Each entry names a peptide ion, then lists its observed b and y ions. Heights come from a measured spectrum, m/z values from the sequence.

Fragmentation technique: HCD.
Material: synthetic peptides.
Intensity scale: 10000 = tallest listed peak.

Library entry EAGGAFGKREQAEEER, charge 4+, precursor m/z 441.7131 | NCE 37
productMz = 175.1190 y = 2200 assignment = y1; productMz = 201.0870 y = 200 assignment = b2; productMz = 304.1616 y = 3201 assignment = y2; productMz = 411.2057 y = 300 assignment = y10^3;
productMz = 433.2041 y = 1200 assignment = y3; productMz = 460.2285 y = 2100 assignment = y11^3; productMz = 483.9075 y = 700 assignment = y12^3; productMz = 502.9147 y = 800 assignment = y13^3;
productMz = 521.9219 y = 1100 assignment = y14^3; productMz = 523.7467 y = 700 assignment = y8^2; productMz = 562.2467 y = 800 assignment = y4; productMz = 566.2807 y = 100 assignment = b11^2;
productMz = 587.7942 y = 1200 assignment = y9^2; productMz = 616.3049 y = 10000 assignment = y10^2; productMz = 633.2839 y = 700 assignment = y5; productMz = 689.8391 y = 5698 assignment = y11^2;
productMz = 725.3577 y = 1200 assignment = y12^2; productMz = 753.8684 y = 500 assignment = y13^2; productMz = 761.3424 y = 300 assignment = y6; productMz = 782.3792 y = 600 assignment = y14^2;
productMz = 890.3850 y = 600 assignment = y7

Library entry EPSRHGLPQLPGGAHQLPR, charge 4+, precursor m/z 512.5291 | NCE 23
productMz = 389.2037 y = 1111 assignment = b7^2; productMz = 424.2387 y = 10000 assignment = y12^3; productMz = 466.7567 y = 4443 assignment = y9^2; productMz = 512.2673 y = 2222 assignment = b15^3;
productMz = 523.2987 y = 1666 assignment = y10^2; productMz = 635.8544 y = 6665 assignment = y12^2; productMz = 777.4002 y = 1666 assignment = b7; productMz = 932.5061 y = 1111 assignment = y9

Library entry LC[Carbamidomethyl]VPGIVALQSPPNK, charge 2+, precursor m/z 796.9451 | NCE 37
productMz = 147.1128 y = 100 assignment = y1; productMz = 261.1557 y = 400 assignment = y2; productMz = 274.1220 y = 8301 assignment = b2; productMz = 358.2085 y = 1700 assignment = y3;
productMz = 373.1904 y = 500 assignment = b3; productMz = 455.2613 y = 10000 assignment = y4; productMz = 542.2933 y = 2800 assignment = y5; productMz = 610.8535 y = 200 assignment = y12^2;
productMz = 640.3487 y = 100 assignment = b6; productMz = 670.3519 y = 700 assignment = y6; productMz = 783.4359 y = 1000 assignment = y7; productMz = 854.4730 y = 1700 assignment = y8;
productMz = 953.5414 y = 1300 assignment = y9; productMz = 1066.6255 y = 200 assignment = y10; productMz = 1123.6470 y = 600 assignment = y11; productMz = 1220.6997 y = 2400 assignment = y12;
productMz = 1319.7682 y = 200 assignment = y13

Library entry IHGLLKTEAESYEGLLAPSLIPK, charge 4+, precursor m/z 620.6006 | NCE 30
productMz = 147.1128 y = 400 assignment = y1; productMz = 244.1656 y = 3401 assignment = y2; productMz = 251.1503 y = 1700 assignment = b2; productMz = 298.1799 y = 1801 assignment = b8^3;
productMz = 308.1717 y = 300 assignment = b3; productMz = 327.7129 y = 4700 assignment = y6^2; productMz = 357.2496 y = 300 assignment = y3; productMz = 363.2314 y = 900 assignment = y7^2;
productMz = 421.2558 y = 500 assignment = b4; productMz = 470.3337 y = 200 assignment = y4; productMz = 491.2524 y = 400 assignment = b13^3; productMz = 534.3398 y = 800 assignment = b5;
productMz = 546.8060 y = 200 assignment = b10^2; productMz = 557.3657 y = 400 assignment = y5; productMz = 590.3220 y = 800 assignment = b11^2; productMz = 654.4185 y = 9102 assignment = y6;
productMz = 671.8537 y = 1000 assignment = b12^2; productMz = 725.4556 y = 3601 assignment = y7; productMz = 736.3750 y = 1500 assignment = b13^2; productMz = 764.8857 y = 10000 assignment = b14^2;
productMz = 789.4371 y = 200 assignment = y22^3; productMz = 821.4278 y = 3701 assignment = b15^2; productMz = 838.5397 y = 1801 assignment = y8; productMz = 877.9698 y = 600 assignment = b16^2;
productMz = 892.5251 y = 200 assignment = b8; productMz = 913.4883 y = 300 assignment = b17^2; productMz = 1092.6047 y = 500 assignment = b10; productMz = 1179.6368 y = 300 assignment = b11

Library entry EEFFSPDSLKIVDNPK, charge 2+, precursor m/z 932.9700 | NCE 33
productMz = 147.1128 y = 700 assignment = y1; productMz = 244.1656 y = 5400 assignment = y2; productMz = 259.0925 y = 10000 assignment = b2; productMz = 358.2085 y = 3401 assignment = y3;
productMz = 406.1609 y = 5098 assignment = b3; productMz = 473.2354 y = 1700 assignment = y4; productMz = 507.3031 y = 400 assignment = y9^2; productMz = 564.8166 y = 300 assignment = y10^2;
productMz = 572.3038 y = 2300 assignment = y5; productMz = 613.3430 y = 3701 assignment = y11^2; productMz = 640.2613 y = 600 assignment = b5; productMz = 656.8590 y = 3000 assignment = y12^2;
productMz = 685.3879 y = 2100 assignment = y6; productMz = 730.3932 y = 1100 assignment = y13^2; productMz = 803.9274 y = 1400 assignment = y14^2; productMz = 813.4828 y = 1700 assignment = y7;
productMz = 926.5670 y = 500 assignment = y8; productMz = 1013.5990 y = 1200 assignment = y9; productMz = 1128.6259 y = 600 assignment = y10; productMz = 1225.6787 y = 6401 assignment = y11;
productMz = 1293.6361 y = 300 assignment = b11; productMz = 1312.7107 y = 2800 assignment = y12; productMz = 1392.7046 y = 100 assignment = b12; productMz = 1459.7792 y = 900 assignment = y13;
productMz = 1507.7314 y = 300 assignment = b13; productMz = 1606.8475 y = 200 assignment = y14; productMz = 1621.7744 y = 300 assignment = b14

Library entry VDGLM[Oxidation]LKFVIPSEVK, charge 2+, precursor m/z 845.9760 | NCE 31
productMz = 147.1128 y = 2600 assignment = y1; productMz = 215.1026 y = 300 assignment = b2; productMz = 246.1812 y = 3899 assignment = y2; productMz = 272.1241 y = 1400 assignment = b3;
productMz = 375.2238 y = 500 assignment = y3; productMz = 385.2082 y = 1300 assignment = b4; productMz = 462.2558 y = 500 assignment = y4; productMz = 523.8159 y = 100 assignment = y9^2;
productMz = 532.2436 y = 900 assignment = b5; productMz = 559.3086 y = 10000 assignment = y5; productMz = 645.3276 y = 900 assignment = b6; productMz = 653.8756 y = 1100 assignment = y11^2;
productMz = 672.3926 y = 2100 assignment = y6; productMz = 710.4176 y = 400 assignment = y12^2; productMz = 738.9283 y = 3601 assignment = y13^2; productMz = 771.4611 y = 1300 assignment = y7;
productMz = 773.4226 y = 800 assignment = b7; productMz = 796.4418 y = 900 assignment = y14^2; productMz = 918.5295 y = 4299 assignment = y8; productMz = 920.4910 y = 900 assignment = b8;
productMz = 1019.5594 y = 1500 assignment = b9; productMz = 1046.6245 y = 2200 assignment = y9; productMz = 1132.6434 y = 3201 assignment = b10; productMz = 1159.7085 y = 1100 assignment = y10;
productMz = 1306.7439 y = 300 assignment = y11; productMz = 1544.8392 y = 200 assignment = b14